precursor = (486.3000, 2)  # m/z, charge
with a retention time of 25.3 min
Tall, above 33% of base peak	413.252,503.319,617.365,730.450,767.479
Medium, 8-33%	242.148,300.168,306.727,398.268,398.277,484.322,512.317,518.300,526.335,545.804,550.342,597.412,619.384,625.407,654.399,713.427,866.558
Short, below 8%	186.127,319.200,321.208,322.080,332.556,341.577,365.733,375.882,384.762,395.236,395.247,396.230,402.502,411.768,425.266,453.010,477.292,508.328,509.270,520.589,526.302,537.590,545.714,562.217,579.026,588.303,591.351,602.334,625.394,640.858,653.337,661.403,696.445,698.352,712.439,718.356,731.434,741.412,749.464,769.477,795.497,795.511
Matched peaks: internal GK = 186.127, b3 = 242.148, internal NGK = 300.168, y7^2+ = 365.733, internal GKLV = 398.277, internal LNGK = 413.252, b9-17^2+ = 425.266, precursor-18^2+ = 477.292, y5 = 503.319, b6-17 = 509.270, b6 = 526.302, y6 = 617.365, b7 = 654.399, y7-18 = 712.439, y7-17 = 713.427, y7 = 730.450, b8-18 = 749.464, b8 = 767.479, b9 = 866.558
Suggested sequence: AGILNGKLVS
Chance of being right: 99%
Other candidates: nothing close
Modifications: none
Monoisotopic mass: 970.5811 Da
Matched intensity: 57%
Bond coverage: 7 of 9

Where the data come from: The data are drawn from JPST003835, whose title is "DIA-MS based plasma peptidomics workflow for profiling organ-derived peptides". The sample originates from Mus musculus. Sample conditions: material: liver; extract: endogenous peptide extract. Protease digestion: not performed. Note that the instrument was timsTOF HT.